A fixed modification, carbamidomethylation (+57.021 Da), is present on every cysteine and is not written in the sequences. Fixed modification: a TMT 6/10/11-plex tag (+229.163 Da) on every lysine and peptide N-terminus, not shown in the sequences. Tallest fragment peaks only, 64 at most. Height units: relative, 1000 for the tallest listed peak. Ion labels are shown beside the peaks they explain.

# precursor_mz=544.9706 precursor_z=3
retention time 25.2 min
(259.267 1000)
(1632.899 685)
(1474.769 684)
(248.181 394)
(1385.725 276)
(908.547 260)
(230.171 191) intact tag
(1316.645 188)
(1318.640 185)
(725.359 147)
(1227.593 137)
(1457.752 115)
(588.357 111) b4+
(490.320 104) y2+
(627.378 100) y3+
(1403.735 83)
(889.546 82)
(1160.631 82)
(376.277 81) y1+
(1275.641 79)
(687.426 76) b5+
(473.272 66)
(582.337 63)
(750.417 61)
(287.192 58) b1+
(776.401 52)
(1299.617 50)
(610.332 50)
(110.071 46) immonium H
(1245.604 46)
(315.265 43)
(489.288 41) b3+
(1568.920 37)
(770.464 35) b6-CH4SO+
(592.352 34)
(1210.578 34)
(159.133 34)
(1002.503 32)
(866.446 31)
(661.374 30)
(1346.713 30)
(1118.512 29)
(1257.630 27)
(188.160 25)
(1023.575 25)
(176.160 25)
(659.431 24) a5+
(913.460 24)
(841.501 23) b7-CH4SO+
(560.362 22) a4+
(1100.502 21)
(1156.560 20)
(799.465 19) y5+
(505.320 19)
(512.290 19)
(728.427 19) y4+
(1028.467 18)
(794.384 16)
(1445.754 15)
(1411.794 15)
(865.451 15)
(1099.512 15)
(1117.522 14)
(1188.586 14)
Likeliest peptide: GTTVVM(+15.99)ATHNK
P(correct): 90%
Monoisotopic mass: 1631.9071 Da
Share of listed intensity explained: 15%
Bond coverage: 9 of 10
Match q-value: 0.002
Precursor neutral mass: 1631.890 Da

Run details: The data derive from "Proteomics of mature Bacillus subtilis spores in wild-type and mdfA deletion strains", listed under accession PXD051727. The sample under study is from Bacillus subtilis PY79. Recorded for this sample: strain: PY79; material: mature spores; extract: high pH reversed-phase peptide fraction; fraction: 5. Proteolysis: trypsin. Instrument | Orbitrap Fusion.